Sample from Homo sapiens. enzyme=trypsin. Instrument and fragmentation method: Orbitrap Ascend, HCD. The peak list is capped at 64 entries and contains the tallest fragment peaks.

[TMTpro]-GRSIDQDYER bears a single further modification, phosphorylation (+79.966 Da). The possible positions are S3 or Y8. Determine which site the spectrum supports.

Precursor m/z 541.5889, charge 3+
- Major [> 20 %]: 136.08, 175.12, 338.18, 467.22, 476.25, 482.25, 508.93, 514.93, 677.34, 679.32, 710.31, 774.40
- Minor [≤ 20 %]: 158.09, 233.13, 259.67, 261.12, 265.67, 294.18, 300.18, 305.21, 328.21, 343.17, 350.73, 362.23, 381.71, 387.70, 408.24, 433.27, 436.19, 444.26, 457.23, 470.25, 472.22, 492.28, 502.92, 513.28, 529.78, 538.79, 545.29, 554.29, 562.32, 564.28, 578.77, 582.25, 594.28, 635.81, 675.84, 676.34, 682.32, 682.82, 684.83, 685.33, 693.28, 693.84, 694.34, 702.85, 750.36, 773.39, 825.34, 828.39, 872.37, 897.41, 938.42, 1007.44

Site = S3; peptide = [TMTpro]-GRS[Phospho]IDQDYER. Supporting ion data: y3 at 467.22, y5 at 710.31 and y6 at 825.34. Fit: S3, not Y8.

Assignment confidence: 99%
Ions assigned:
136.08,imm. Y
158.09,y1-NH3
175.12,y1
259.67,b2^2+
294.18,b3-H3PO4^2+
305.21,intact tag
343.17,b3^2+
350.73,b4-H3PO4^2+
362.23,b1
408.24,b5-H3PO4^2+
457.23,b5^2+
467.22,y3
508.93,parent-H3PO4^3+
529.78,b7-H3PO4^2+
578.77,b7^2+
582.25,y4
675.84,b9-H3PO4^2+
685.33,b3
693.28,y5-NH3
710.31,y5
825.34,y6
938.42,y7
1007.44,y8-H3PO4